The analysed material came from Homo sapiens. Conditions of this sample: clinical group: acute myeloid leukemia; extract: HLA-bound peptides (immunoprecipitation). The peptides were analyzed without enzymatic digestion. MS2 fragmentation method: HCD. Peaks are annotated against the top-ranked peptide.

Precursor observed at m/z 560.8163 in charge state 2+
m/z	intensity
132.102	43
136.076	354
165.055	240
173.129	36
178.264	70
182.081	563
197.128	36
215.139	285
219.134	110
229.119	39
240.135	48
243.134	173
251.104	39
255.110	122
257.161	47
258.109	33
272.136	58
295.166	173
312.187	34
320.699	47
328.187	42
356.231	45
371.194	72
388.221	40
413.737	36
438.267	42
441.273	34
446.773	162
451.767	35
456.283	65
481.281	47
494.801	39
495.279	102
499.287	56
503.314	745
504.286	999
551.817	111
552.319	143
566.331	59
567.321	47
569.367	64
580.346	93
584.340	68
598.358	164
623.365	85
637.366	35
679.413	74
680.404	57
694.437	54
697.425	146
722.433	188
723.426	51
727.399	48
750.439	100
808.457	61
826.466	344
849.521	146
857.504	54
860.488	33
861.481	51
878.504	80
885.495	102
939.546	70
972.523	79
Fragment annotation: 182.081 is y1 | 295.166 is y2 | 750.439 is y6 | 878.504 is y7 | 243.134 is b2 | 371.194 is b3 | 499.287 is b4 | 598.358 is b5 | 697.425 is b6 | 826.466 is b7 | 413.737 is b7 2+ | 939.546 is b8 | 860.488 is y7-H2O | 861.481 is y7-NH3 | 481.281 is b4-H2O | 580.346 is b5-H2O | 679.413 is b6-H2O | 680.404 is b6-NH3 | 808.457 is b7-H2O | 215.139 is a2 | 551.817 is prec-H2O 2+ | 229.119 is int VE | 257.161 is int QK | 258.109 is int EQ | 328.187 is int VVE | 356.231 is int QKV | 441.273 is int VVEL | 456.283 is int KVVE | 136.076 is imm(Y) | 552.319 is prec-H2O 2+ M+1
Putative IDs: {"LEQKVVELY": 0.99}
Formula: C52H85N11O16; Matched intensity: 47%; Organism: Homo sapiens